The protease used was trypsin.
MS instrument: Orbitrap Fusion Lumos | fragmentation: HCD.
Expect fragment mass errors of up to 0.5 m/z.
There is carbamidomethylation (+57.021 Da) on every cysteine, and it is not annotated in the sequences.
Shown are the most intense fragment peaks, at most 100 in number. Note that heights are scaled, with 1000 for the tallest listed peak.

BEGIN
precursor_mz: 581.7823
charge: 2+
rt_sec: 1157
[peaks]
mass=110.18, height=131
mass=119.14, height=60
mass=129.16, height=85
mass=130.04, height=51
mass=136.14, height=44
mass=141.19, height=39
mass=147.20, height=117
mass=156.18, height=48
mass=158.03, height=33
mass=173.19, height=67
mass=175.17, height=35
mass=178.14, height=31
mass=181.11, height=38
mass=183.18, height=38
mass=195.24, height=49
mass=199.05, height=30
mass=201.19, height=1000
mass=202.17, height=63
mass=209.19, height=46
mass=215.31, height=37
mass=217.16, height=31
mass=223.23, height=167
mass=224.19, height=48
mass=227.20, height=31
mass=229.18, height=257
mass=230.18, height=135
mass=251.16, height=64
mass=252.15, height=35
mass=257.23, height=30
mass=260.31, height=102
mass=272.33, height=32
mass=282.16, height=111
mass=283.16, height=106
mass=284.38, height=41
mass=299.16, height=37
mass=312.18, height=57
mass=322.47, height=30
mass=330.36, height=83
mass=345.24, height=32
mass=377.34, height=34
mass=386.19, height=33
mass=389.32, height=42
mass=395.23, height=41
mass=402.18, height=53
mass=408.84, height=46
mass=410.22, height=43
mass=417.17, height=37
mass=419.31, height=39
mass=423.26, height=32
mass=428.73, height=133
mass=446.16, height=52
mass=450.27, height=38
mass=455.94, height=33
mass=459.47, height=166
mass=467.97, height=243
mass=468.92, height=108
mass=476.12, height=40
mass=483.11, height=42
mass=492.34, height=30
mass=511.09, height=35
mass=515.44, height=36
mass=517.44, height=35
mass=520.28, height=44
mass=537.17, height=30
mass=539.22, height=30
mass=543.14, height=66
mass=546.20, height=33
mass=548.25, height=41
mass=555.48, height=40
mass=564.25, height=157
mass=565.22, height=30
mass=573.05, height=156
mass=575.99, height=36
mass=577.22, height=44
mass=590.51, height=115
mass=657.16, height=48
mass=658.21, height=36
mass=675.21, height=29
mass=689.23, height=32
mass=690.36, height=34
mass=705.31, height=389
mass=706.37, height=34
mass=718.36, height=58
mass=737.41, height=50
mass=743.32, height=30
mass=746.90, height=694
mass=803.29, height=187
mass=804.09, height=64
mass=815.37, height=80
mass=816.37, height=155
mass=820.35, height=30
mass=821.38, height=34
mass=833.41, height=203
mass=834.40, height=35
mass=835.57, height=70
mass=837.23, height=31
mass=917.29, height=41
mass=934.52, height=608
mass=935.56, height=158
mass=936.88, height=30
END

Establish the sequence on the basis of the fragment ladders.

Precursor neutral mass is 1161.550 Da (m/z 581.7823, charge state 2+).

y ions, from the C-terminus, starting at water plus a proton (19.018):
y1 147.20: +128.18 = K/Q
y2 260.31: +113.11 = L/I
y3 389.32: +129.01 = E
y5 590.51: +201.19 = a gap that could be N + S
y6 705.31: +114.80 = D
y7 833.41: +128.10 = K/Q
y8 934.52: +101.11 = T
Between the last y ion and the whole peptide (MH+): 228.04 = a gap that could be D + L/I, or E + V, or M + P, or N + N

Reading the b ions from the N-terminus, with a proton (1.007) as the start:
b2 229.18: +228.17 = a gap that could be D + L/I, or E + V, or M + P, or N + N
b3 330.36: +101.18 = T

Partial sequence: [gap 228.17]T(K/Q)D[gap 201.19]EL(K/Q). L = Leu or Ile.

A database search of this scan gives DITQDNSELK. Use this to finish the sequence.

DI accounts for the 228.17 gap (calc. 228.111).
NS accounts for the 201.19 gap (calc. 201.075).
Total: 1161.551 Da calculated, 1161.550 Da from the precursor.

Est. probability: 99%
Explained peaks:
- a2, 201.19
- y8, 934.52
- y6, 705.31
- b2, 229.18
- y8++, 467.97
- y7, 833.41
- y8 13C, 935.56
- parent-H2O++, 573.05
- y7-NH3, 816.37
- y1, 147.20
- y5, 590.51
- y2, 260.31
- y1-H2O, 129.16
- b3, 330.36
- y7-H2O, 815.37
- b3-H2O, 312.18
- y3, 389.32
- y7 13C, 834.40
- y6 13C, 706.37